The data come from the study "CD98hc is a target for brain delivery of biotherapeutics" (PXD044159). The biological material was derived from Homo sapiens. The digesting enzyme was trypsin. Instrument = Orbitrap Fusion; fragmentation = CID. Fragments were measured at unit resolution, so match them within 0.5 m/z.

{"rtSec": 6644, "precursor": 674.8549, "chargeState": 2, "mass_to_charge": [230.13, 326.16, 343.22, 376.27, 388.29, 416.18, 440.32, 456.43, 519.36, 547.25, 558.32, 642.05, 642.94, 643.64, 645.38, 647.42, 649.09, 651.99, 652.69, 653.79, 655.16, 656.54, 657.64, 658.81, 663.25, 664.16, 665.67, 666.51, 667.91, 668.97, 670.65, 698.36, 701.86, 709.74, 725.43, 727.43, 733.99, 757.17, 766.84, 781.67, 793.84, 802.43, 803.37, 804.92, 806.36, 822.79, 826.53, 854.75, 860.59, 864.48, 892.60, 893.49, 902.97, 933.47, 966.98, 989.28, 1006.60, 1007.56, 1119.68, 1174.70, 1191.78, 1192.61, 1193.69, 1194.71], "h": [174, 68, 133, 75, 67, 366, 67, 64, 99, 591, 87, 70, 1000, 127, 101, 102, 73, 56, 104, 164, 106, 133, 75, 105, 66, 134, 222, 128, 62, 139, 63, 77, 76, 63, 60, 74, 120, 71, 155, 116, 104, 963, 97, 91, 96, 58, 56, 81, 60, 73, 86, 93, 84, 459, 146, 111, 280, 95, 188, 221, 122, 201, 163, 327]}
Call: [TMT6plex]-WMPFTNPAR (prob. 99%)
Elemental formula: C60[13C]4H94N15[15N]O14S
Mass error: -0.6 ppm
Bonds covered: 6 of 8
Protein match: DNA methyltransferase 1-associated protein 1 (DMAP1, Q9NPF5)
Taxon: Homo sapiens
Peaks accounted for: y7 = 802.43; b2 = 547.25; y8 = 933.47; b1 = 416.18; b6 = 1006.60; parent-H2O 2+ = 665.67; b8 = 1174.70; y3 = 343.22; a2 = 519.36; y7 M+1 = 803.37; b6 M+1 = 1007.56; y5 = 558.32; b5 = 892.60; a5 = 864.48; y3-NH3 = 326.16; y4-NH3 = 440.32; a1 = 388.29